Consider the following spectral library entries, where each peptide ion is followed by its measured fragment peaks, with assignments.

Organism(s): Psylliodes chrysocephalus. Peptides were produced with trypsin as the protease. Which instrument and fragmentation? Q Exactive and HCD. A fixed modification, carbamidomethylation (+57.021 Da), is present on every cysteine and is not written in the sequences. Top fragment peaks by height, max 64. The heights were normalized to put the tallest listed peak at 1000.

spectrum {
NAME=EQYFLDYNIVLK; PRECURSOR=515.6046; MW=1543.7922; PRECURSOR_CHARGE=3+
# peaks
	110.072:256
	120.081:497 <F immonium>
	129.066:99
	129.102:691 <y1-H2O>
	130.086:227 <y1-NH3>
	136.076:1000 <Y immonium>
	147.113:396 <y1>
	157.133:420
	159.091:113
	173.128:127
	183.149:169
	185.128:149
	200.139:112
	201.123:113
	215.139:88
	226.671:136
	228.134:129
	240.098:191 <b2-H2O>
	244.093:144
	245.075:89
	251.102:119
	253.165:253
	258.108:262 <b2>
	260.197:326 <y2>
	266.160:95
	270.192:140
	278.113:129
	283.143:109
	284.171:183
	311.136:96
	324.144:96
	326.170:103
	327.200:105 <NIV internal>
	346.182:128
	352.216:144
	357.173:133
	359.265:283 <y3>
	375.164:148
	375.219:133
	393.139:116 <DYN internal>
	403.160:501 <b3-H2O>
	421.172:228 <b3>
	470.250:167
	472.350:146 <y4>
	506.222:109 <LDYN internal>
	528.786:124
	532.246:95
	550.230:125 <b4-H2O>
	568.240:94 <b4>
	573.395:101
	583.324:92
	584.321:137
	586.397:200 <y5>
	595.354:245
	596.341:90
	634.367:145
	652.378:706
	749.460:139 <y6>
	756.496:131
	763.406:188
	763.904:223
	810.421:302
	864.488:205 <y7>
	928.456:137
}
Confidence: 99%

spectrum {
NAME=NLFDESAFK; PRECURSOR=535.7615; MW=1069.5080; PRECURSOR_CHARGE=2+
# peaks
	84.045:21 <E-H2O immonium>
	84.081:55 <K-NH3 immonium>
	86.097:581 <L/I immonium>
	87.056:38 <a1>
	88.040:126 <D immonium>
	102.055:23 <E immonium>
	110.071:59
	118.069:36
	120.081:269 <F immonium>
	127.087:52
	129.102:116 <y1-H2O>
	130.086:64 <y1-NH3>
	136.076:66
	141.103:27
	143.118:30
	147.113:135 <y1>
	155.118:96
	159.092:70
	173.128:21
	175.118:37
	183.113:177
	185.164:31
	187.087:20
	187.107:180
	191.118:28
	199.181:96
	200.139:1000 <a2>
	201.123:37
	215.102:53
	215.139:38
	227.176:53
	228.134:297 <b2>
	233.165:44
	243.133:33
	258.109:24
	267.148:20
	271.143:30
	274.122:20
	276.170:20 <y2-H2O>
	294.181:109 <y2>
	319.162:28
	344.145:27
	365.218:49 <y3>
	373.199:21
	375.203:41 <b3>
	385.136:28
	388.689:29
	403.152:22
	432.246:21
	452.250:71 <y4>
	483.732:39
	511.323:28
	518.731:67
	550.216:33
	574.335:28
	575.329:34
	576.334:37
	581.293:85 <y5>
	619.305:23
	696.317:176 <y6>
	697.308:40
	730.411:85
	843.383:382 <y7>
	966.451:42
}
Confidence: 99%

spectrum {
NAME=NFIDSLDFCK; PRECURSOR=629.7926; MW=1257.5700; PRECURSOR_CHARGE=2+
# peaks
	87.056:20 <a1>
	87.100:20
	88.040:80 <D immonium>
	120.081:270 <F immonium>
	129.102:113 <y1-H2O>
	130.065:75
	130.086:32 <y1-NH3>
	136.076:65
	143.118:36
	147.113:89 <y1>
	157.134:247
	175.087:73
	185.129:233
	186.123:35
	187.108:22
	201.123:21 <SL internal>
	204.134:127
	215.103:22
	217.097:150
	233.165:81 <FI-CO internal>
	234.124:1000 <a2>
	238.119:27
	245.092:30 <b2-NH3>
	251.103:27
	256.129:38
	261.159:22 <FI internal>
	262.118:403 <b2>
	263.125:36
	286.139:23
	289.133:23 <y2-H2O>
	298.139:24
	307.143:222 <y2>
	308.106:27 <FC internal>
	313.156:24
	316.159:44
	317.218:108
	330.181:26
	358.176:28 <b3-NH3>
	375.203:149 <b3>
	376.194:25
	407.157:23
	416.285:35
	431.178:51 <DSLD internal>
	454.211:161 <y3>
	522.184:22
	538.324:22
	569.239:117 <y4>
	578.250:38
	621.250:35
	662.897:20
	682.324:51 <y5>
	744.432:46
	769.355:154 <y6>
	801.940:62
	851.479:65
	854.535:84
	866.381:33
	884.382:387 <y7>
	886.987:32
	890.536:51
	979.460:24 <y8-H2O>
	982.625:39
	997.466:326 <y8>
	1154.524:33
}
Confidence: 99%

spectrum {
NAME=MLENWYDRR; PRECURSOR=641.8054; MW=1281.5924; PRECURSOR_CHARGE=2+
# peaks
	101.071:96
	102.055:44 <E immonium>
	104.053:180 <M immonium>
	112.087:83 <R-NH3 immonium>
	120.081:42
	129.102:127
	130.087:47
	136.076:193 <Y immonium>
	147.113:118
	160.441:82
	160.458:79
	160.568:75
	166.113:34
	172.116:102
	175.119:546 <y1>
	180.102:43
	185.165:37
	187.144:81
	216.098:35
	217.137:677 <a2>
	219.113:119
	243.135:41 <LE internal>
	245.131:317 <b2>
	267.115:167
	295.112:48
	301.130:47 <NW internal>
	313.210:177 <y2-H2O>
	314.194:108 <y2-NH3>
	331.219:1000 <y2>
	348.192:46
	374.176:94 <b3>
	399.235:127
	429.220:40 <y3-NH3>
	446.704:37 <y6-NH3++>
	455.220:640 <y6++>
	488.219:96 <b4>
	514.302:136
	519.741:131 <y7++>
	528.272:35
	532.251:33
	576.287:101 <y8++>
	579.222:76 <NWYD internal>
	592.285:188 <y4-NH3>
	623.350:48
	624.279:146
	632.795:123 <parent-H2O++>
	633.297:240 <parent-NH3++>
	633.790:138
	646.304:39 <a5>
	674.294:48 <b5>
	776.371:115
	778.364:35 <y5-NH3>
	810.289:36
	820.396:33
	822.402:106
	892.409:132 <y6-NH3>
	925.404:110
	952.386:162 <b7>
	953.404:48
	989.406:123
	1021.446:197 <y7-NH3>
	1108.485:85 <b8>
	1126.500:119
	1134.520:38 <y8-NH3>
}
Confidence: 99%

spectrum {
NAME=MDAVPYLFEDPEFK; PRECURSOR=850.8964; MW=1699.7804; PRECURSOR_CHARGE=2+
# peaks
	120.081:49 <F immonium>
	129.102:35 <y1-H2O>
	130.086:18 <y1-NH3>
	136.076:31 <Y immonium>
	142.728:17
	143.118:55 <AV-CO internal>
	147.112:30 <y1>
	159.092:16
	169.134:18 <VP-CO internal>
	171.112:14 <AV internal>
	173.129:14
	175.119:16
	187.072:25 <DA internal>
	187.106:19
	187.144:13
	197.128:19 <VP internal>
	201.069:17
	201.123:15
	219.080:36 <a2>
	227.102:27 <PE internal>
	233.128:115 <PY-CO internal>
	235.107:14
	247.075:438 <b2>
	258.145:25
	261.123:148 <PY internal>
	261.158:16 <LF internal>
	263.104:20
	286.139:39 <DAV internal>
	290.117:16 <a3>
	294.181:100 <y2>
	300.101:13 <b3-H2O>
	305.096:13
	318.111:1000 <b3>
	320.109:26
	334.139:42
	371.174:50
	374.210:86 <PYL internal>
	389.185:180 <a4>
	414.270:14
	415.165:16
	417.180:66 <b4>
	444.281:19
	502.264:13 <y4-H2O>
	505.234:18
	520.276:367 <y4>
	635.303:68 <y5>
	642.811:67 <y10++>
	650.316:27 <PYLFE internal>
	692.859:23
	764.343:44 <y6>
	765.344:147 <PYLFED internal>
	911.414:106 <y7>
	913.433:14
	991.440:23
	1004.497:14
	1024.497:112 <y8>
	1062.527:15
	1068.563:14
	1138.524:26
	1187.565:49 <y9>
	1266.609:14 <y10-H2O>
	1268.616:20
	1284.615:470 <y10>
	1384.692:13
}
Confidence: 99%

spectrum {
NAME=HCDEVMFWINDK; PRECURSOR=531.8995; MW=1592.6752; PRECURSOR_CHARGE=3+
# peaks
	110.072:123 <H immonium>
	120.081:1000 <F immonium>
	129.102:180 <y1-H2O>
	130.065:61
	130.087:88 <y1-NH3>
	132.080:49
	136.076:109
	143.118:134
	147.113:166 <y1>
	159.092:387 <W immonium>
	171.113:189
	175.087:83
	175.119:102
	185.165:212
	213.159:87
	219.150:73
	233.165:143
	251.122:101
	261.159:53
	262.141:133 <y2>
	263.139:946
	266.149:47
	270.181:78
	272.174:82 <WI-CO internal>
	298.096:137 <b2>
	300.168:48 <WI internal>
	306.160:93 <FW-CO internal>
	318.182:52
	329.662:54 <y5-NH3++>
	333.193:56
	334.153:150 <FW internal>
	343.162:47 <IND internal>
	359.155:94 <y3-NH3>
	362.207:96
	376.182:412 <y3>
	377.195:75
	395.113:83 <b3-H2O>
	405.106:56 <CDE internal>
	413.122:128 <b3>
	424.251:54
	436.265:48
	454.279:75
	469.776:56
	478.782:346
	489.266:457 <y4>
	542.166:498 <b4>
	613.240:181 <a5>
	637.356:72
	641.234:659 <b5>
	645.401:49
	646.378:114
	675.346:418 <y5>
	714.393:150
	744.283:56 <a6>
	754.455:48
	765.412:52
	772.276:283 <b6>
	801.473:58
	822.415:297 <y6>
	852.423:232
	892.504:67
	919.340:73 <b7>
	953.455:70 <y7>
	965.507:60
}
Confidence: 99%